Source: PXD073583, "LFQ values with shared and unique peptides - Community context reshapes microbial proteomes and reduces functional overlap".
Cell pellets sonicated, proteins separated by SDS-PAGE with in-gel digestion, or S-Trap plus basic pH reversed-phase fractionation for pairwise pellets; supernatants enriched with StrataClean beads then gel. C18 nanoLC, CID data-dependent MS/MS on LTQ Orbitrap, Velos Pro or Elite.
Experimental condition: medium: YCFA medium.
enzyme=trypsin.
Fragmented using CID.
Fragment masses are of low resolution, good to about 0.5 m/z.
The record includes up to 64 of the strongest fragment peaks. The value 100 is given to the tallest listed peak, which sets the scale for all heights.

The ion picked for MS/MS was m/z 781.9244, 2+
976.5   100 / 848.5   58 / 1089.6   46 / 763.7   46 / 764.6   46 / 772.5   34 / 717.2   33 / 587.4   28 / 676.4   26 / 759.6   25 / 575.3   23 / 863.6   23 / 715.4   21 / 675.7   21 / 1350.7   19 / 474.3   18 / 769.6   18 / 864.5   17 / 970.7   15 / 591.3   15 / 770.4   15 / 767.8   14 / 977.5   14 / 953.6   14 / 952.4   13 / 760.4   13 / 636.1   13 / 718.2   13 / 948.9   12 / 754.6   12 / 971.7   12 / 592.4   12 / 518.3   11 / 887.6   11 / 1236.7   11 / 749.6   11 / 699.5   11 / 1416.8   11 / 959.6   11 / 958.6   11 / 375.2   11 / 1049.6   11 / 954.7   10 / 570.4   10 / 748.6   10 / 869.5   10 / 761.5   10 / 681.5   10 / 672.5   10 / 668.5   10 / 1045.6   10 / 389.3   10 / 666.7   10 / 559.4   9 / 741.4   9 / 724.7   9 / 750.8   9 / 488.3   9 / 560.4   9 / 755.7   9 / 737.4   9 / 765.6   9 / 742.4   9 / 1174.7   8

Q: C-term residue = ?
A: Residue: lysine (K).

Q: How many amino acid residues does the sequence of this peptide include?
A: It contains 14 residues.

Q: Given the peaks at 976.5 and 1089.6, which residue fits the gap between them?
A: Difference 113.1, in line with leucine or isoleucine (L/I) (residue mass 113.1).

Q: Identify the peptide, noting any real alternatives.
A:
  LVNFIQATTGELEK, probability 0.99

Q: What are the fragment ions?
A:
389.3	y3
518.3	y4
575.3	y5
676.4	y6
848.5	y8
976.5	y9
1089.6	y10
1236.7	y11
1350.7	y12
474.3	b4
587.4	b5
715.4	b6
887.6	b8
1045.6	b10
1174.7	b11
1416.8	b13
570.4	b5-NH3
769.6	b7-NH3
869.5	b8-H2O
559.4	a5
772.5	precursor-H2O^2
977.5	y9 iso1

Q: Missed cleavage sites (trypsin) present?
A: No.

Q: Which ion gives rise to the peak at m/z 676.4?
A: Ion y6 is the peak at m/z 676.4: the last 6 residues (TGELEK), charge 1+.